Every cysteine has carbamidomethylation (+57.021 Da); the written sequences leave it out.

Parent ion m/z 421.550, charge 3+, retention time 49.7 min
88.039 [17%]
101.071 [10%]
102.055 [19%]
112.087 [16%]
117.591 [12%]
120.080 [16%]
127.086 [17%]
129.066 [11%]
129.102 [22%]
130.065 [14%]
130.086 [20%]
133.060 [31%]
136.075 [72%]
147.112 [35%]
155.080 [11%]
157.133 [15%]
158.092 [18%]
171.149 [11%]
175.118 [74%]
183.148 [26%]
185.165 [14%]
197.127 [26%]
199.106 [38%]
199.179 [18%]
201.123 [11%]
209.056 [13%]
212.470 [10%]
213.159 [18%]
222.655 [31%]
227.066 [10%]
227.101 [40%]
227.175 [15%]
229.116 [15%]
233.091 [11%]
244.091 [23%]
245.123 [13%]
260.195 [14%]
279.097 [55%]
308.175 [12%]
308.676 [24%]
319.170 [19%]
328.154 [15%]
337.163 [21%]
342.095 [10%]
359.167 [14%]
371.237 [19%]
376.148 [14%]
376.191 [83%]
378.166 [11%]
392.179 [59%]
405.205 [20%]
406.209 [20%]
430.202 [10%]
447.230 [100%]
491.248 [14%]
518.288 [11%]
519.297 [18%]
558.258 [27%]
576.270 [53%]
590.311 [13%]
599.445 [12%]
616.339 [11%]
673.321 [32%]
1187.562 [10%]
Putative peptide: YDLVVPEAGGSR
Conf.: 99%
Formula: C55H87N15O19; Calculated mass: 1261.6303 Da; Intensity explained: 62%; Bond coverage: 9 of 11; Source protein: Plastocyanin-like domain-containing protein (NITMOv2_3660, A0A0K2GHG0); Residues: 1156-1167; Organism: Nitrospira moscoviensis; Observed mass: 1261.628 Da; Order taken from the database: Y1-D2, G10-S11
Labelled peaks: 88.039 is imm D, 101.071 is int(AG-CO), 102.055 is imm E, 112.087 is imm R-NH3, 129.066 is int(AG), 136.075 is imm Y, 158.092 is y1-NH3, 175.118 is y1, 185.165 is int(LV-CO), 197.127 is int(VP), 199.106 is int(PE-CO), 201.123 is int(DL-CO), 213.159 is int(LV), 227.101 is int(PE), 229.116 is int(DL), 245.123 is y2-NH3, 279.097 is b2, 319.170 is y3, 328.154 is y7-H2O++, 337.163 is y7++, 359.167 is y4-NH3, 376.191 is y4, 392.179 is b3, 430.202 is y5-NH3, 447.230 is y5, 491.248 is b4, 558.258 is y6-H2O, 576.270 is y6, 590.311 is b5, 673.321 is y7

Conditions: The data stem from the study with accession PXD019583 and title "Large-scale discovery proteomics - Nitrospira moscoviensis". Origin (species): Nitrospira moscoviensis. Recorded for this sample: run type: fraction series; strain: M-1; genome: NZ_CP011801.1; material: cells; medium: NOB mineral salts medium with nitrite; setting: membrane bioreactor, steady state; extract: soluble protein fraction, high pH reversed-phase fractionated; fraction: high pH fraction 3. The sample was digested using trypsin. Spectra were acquired on Q Exactive.